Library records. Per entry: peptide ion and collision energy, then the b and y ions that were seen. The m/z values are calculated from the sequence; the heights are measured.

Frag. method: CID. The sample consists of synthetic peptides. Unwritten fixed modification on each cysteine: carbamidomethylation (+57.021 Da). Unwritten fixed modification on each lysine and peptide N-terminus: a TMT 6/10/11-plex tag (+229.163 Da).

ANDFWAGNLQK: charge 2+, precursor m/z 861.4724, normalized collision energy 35
301.207, 0.140 [b1]
376.276, 0.390 [y1]
415.250, 0.100 [b2]
504.334, 0.140 [y2]
523.303, 0.020 [y7 2+]
530.277, 1.000 [b3]
596.837, 0.190 [y8 2+]
617.418, 0.180 [y3]
677.346, 0.260 [b4]
711.372, 0.060 [y10 2+]
731.461, 0.250 [y4]
788.483, 0.420 [y5]
863.425, 0.060 [b5]
934.462, 0.430 [b6]
991.484, 0.280 [b7]
1045.599, 0.270 [y7]
1105.526, 0.110 [b8]
1192.668, 0.740 [y8]
1218.610, 0.180 [b9]
1307.695, 0.050 [y9]
1346.669, 0.140 [b10]
1421.737, 0.090 [y10]

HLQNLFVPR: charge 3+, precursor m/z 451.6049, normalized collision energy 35
175.119, 0.033 [y1]
240.660, 0.022 [b2 2+]
259.658, 0.011 [y4 2+]
272.172, 0.089 [y2]
304.690, 0.267 [b3 2+]
316.200, 0.022 [y5 2+]
361.711, 0.711 [b4 2+]
367.229, 0.089 [b1]
371.240, 0.289 [y3]
373.221, 0.056 [y6 2+]
418.253, 1.000 [b5 2+]
437.251, 0.078 [y7 2+]
480.313, 0.167 [b2]
491.787, 0.100 [b6 2+]
493.793, 0.011 [y8 2+]
518.309, 0.944 [y4]
541.321, 0.022 [b7 2+]
589.848, 0.033 [b8 2+]
608.372, 0.089 [b3]
631.393, 0.111 [y5]
722.415, 0.056 [b4]
745.436, 0.433 [y6]
835.499, 0.022 [b5]

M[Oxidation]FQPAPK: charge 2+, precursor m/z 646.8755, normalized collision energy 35
377.206, 0.111 [b1]
473.328, 1.000 [y2]
524.274, 0.111 [b2]
820.422, 0.222 [b5]
916.545, 0.222 [y6]